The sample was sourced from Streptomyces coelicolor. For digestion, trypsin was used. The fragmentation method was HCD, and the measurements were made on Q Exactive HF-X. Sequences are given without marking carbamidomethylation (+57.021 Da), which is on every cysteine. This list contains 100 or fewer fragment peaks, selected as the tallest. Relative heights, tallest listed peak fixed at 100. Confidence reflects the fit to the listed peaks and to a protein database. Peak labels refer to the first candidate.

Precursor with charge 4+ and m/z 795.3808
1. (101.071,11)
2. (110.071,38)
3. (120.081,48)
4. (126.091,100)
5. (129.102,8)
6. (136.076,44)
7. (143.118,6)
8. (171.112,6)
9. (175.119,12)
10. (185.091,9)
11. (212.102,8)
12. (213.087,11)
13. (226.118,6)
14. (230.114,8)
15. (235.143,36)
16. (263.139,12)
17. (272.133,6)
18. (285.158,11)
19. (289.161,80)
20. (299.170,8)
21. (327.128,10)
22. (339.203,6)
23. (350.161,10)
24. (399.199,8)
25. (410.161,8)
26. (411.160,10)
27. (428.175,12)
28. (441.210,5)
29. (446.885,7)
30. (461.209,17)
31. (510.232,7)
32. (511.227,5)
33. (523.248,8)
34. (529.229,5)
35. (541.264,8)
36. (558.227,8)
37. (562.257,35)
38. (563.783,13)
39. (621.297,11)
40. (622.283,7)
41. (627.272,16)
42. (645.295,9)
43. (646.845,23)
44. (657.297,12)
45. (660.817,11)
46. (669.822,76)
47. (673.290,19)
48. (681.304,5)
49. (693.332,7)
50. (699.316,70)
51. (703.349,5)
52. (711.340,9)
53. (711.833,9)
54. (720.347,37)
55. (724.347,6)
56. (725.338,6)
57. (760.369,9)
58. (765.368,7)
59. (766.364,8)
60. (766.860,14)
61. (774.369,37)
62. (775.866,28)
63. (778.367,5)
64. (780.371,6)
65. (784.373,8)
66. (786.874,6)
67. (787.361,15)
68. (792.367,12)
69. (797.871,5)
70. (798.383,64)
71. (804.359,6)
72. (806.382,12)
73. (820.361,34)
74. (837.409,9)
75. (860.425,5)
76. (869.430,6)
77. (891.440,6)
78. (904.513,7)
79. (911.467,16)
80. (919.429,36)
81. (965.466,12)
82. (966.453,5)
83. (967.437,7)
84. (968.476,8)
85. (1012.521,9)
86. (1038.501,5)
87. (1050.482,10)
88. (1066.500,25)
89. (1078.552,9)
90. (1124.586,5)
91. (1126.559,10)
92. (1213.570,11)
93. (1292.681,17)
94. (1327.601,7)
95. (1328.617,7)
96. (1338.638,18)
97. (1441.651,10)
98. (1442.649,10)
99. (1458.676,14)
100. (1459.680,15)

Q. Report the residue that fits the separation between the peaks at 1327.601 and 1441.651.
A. Delta = 114.050; match: asparagine (N) (residue mass 114.043).

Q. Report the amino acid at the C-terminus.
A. The residue is arginine (R).

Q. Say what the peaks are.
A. {"y1": 175.119, "y2": 289.161, "y4": 461.209, "y5": 562.257, "y6": 699.316, "y6 2+": 350.161, "y7": 798.383, "y8": 911.467, "y9": 1012.521, "y10": 1126.559, "y10 2+": 563.783, "y11 2+": 621.297, "y12": 1338.638, "y12 2+": 669.822, "y12 3+": 446.885, "y13 2+": 720.347, "y14 2+": 784.373, "y14 3+": 523.248, "y15 2+": 869.430, "y25 2+": 1458.676, "b2": 263.139, "b6": 673.290, "b7": 820.361, "b8": 919.429, "b9": 1066.500, "b10": 1213.570, "b11": 1327.601, "b12": 1441.651, "b13 2+": 806.382, "y2-NH3": 272.133, "y6-H2O": 681.304, "y7-H2O": 780.371, "y12-H2O 2+": 660.817, "y13-H2O 2+": 711.340, "y13-NH3 2+": 711.833, "y14-NH3 2+": 775.866, "y15-H2O 2+": 860.425, "b13-NH3 2+": 797.871, "a2": 235.143, "a6": 645.295, "a7": 792.367, "a8": 891.440, "a9": 1038.501, "PD-CO internal": 185.091, "QT-H2O internal": 212.102, "PD internal": 213.087, "QT internal": 230.114, "NK(+42.01) internal": 285.158, "K(+42.01)Q internal": 299.170, "PDN internal": 327.128, "NNK(+42.01) internal": 399.199, "SDAH internal": 411.160, "TPDN internal": 428.175, "PDNTI internal": 541.264, "imm Q": 101.071, "imm H": 110.071, "imm F": 120.081, "imm K(ac)-NH3": 126.091, "imm Y": 136.076, "imm K(ac)": 143.118, "b12 iso1": 1442.649}

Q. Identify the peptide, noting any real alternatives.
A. VYSDAHFVFFNNK(+42.01)QTPDNTIVHTGDNR (near certain, 99%)